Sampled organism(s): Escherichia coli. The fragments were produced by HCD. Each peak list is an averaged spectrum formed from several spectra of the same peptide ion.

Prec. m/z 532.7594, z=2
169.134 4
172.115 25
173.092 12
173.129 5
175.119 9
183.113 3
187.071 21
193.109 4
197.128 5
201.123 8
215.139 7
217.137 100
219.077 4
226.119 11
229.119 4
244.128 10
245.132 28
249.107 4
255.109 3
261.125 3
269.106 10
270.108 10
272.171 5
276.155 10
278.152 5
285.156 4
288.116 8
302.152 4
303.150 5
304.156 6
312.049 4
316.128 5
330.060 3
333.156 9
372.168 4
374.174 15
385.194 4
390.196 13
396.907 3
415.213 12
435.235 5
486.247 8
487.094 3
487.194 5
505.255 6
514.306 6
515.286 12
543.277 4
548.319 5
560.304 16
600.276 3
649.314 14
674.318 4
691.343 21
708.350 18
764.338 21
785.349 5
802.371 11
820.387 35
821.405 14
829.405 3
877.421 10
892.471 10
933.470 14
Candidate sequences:
* MLEMGLNKE (0.99)
Elemental formula: C44H77N11O15S2; Explained intensity: 42%; Cleavages seen: 6 of 8; Protein match: Asparagine--tRNA ligase (asnS, P0A8M0); Residues: 407-415; Protein's organism: Escherichia coli
Annotation:
169.134 4 none
172.115 25 none
173.092 12 none
173.129 5 none
175.119 9 none
183.113 3 none
187.071 21 none
193.109 4 none
197.128 5 none
201.123 8 none
215.139 7 none
217.137 100 a2
219.077 4 none
226.119 11 none
229.119 4 none
244.128 10 none
245.132 28 b2
249.107 4 none
255.109 3 none
261.125 3 none
269.106 10 none
270.108 10 none
272.171 5 none
276.155 10 y2
278.152 5 none
285.156 4 GLN internal
288.116 8 none
302.152 4 MGL internal
303.150 5 none
304.156 6 none
312.049 4 none
316.128 5 none
330.060 3 none
333.156 9 none
372.168 4 none
374.174 15 b3
385.194 4 none
390.196 13 y3
396.907 3 none
415.213 12 none
435.235 5 none
486.247 8 none
487.094 3 none
487.194 5 none
505.255 6 none
514.306 6 none
515.286 12 none
543.277 4 y5-NH3
548.319 5 none
560.304 16 y5
600.276 3 none
649.314 14 none
674.318 4 y6-NH3
691.343 21 y6
708.350 18 none
764.338 21 none
785.349 5 none
802.371 11 y7-H2O
820.387 35 y7
821.405 14 none
829.405 3 none
877.421 10 none
892.471 10 none
933.470 14 y8